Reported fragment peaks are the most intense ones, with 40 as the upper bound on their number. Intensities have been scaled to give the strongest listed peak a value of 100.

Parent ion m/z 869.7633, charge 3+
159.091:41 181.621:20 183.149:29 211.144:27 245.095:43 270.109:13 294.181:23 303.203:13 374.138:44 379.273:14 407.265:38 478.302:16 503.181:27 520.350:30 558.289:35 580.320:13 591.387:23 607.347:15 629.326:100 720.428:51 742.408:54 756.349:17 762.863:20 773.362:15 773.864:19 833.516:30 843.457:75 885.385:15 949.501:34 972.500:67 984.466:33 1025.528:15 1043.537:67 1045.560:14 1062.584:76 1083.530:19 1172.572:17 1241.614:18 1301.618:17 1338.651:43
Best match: IPPVLAELNDPM(+15.99)EEAETIAN(-17.03)ASGVK (likely)
Matched peaks:
a_2 183.149
b_2 211.144
internal-PM(+15.99) 245.095
internal-PPV 294.181
y_3 303.203
internal-PM(+15.99)E 374.138
a_4 379.273
b_4 407.265
internal-PPVLA 478.302
internal-PM(+15.99)EE 503.181
b_5 520.350
y_6 558.289
b_6 591.387
internal-PPVLAE 607.347
y_7 629.326
b_7 720.428
y_8 742.408
y_15++ 773.362
y_15++ M+1 773.864
b_8 833.516
y_9 843.457
y_10 972.500
y_11-H2O 1025.528
y_11 1043.537
b_10-NH3 1045.560
b_10 1062.584
y_12 1172.572
y_13 1301.618

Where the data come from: The biological source of the sample is Arabidopsis thaliana. Recorded for this sample: genotype: DCS2 overexpression (YFP tag); treatment: immunoprecipitation bait DCS2 (YFP tag). Digestion enzyme: trypsin. The instrument was Orbitrap Fusion, and the fragmentation method was HCD.